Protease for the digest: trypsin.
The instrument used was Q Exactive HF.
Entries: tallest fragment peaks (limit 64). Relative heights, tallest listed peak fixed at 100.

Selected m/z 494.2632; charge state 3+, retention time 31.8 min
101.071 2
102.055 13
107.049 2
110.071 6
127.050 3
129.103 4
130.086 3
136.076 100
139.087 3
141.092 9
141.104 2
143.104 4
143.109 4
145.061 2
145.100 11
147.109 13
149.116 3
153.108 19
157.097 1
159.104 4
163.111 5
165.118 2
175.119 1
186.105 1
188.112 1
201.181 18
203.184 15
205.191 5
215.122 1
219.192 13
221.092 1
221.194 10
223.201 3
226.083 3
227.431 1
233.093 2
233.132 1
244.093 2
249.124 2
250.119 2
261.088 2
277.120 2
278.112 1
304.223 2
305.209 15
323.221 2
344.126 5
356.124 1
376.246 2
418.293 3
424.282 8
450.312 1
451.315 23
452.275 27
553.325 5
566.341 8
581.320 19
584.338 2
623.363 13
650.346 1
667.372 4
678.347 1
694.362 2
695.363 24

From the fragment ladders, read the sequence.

Precursor m/z 494.2632, charge 3+, neutral mass 1479.768 Da.

The y series is read from the C-terminus and starts from water plus a proton (19.018):
y1 451.315: +432.297 = K(+304.21)
y2 566.341: +115.026 = D
y3 623.363: +57.022 = G
From: last y ion; to: whole peptide (MH+); difference: 857.41 = a stretch that the mass alone does not identify

b series, N-terminal end first, starting from the mass of a proton (1.007):
b1 452.275: +451.268 = F with the terminal +304.21
b2 581.320: +129.045 = E
b3 695.363: +114.043 = N

Joining the ladders at b 695.363 and y 623.363: 163.06 = Y

Matched peptide: [+304.2054]-FENYGDK[+304.2054]. Calculated mass: 1479.782 Da.

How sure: almost certain
Fragment ions: 102.055 E immonium | 136.076 Y immonium | 221.092 internal YG | 244.093 internal EN | 250.119 internal NY-CO | 278.112 internal NY | 305.209 intact tag | 424.282 a1 | 451.315 y1 | 452.275 b1 | 553.325 a2 | 566.341 y2 | 581.320 b2 | 623.363 y3 | 667.372 a3 | 695.363 b3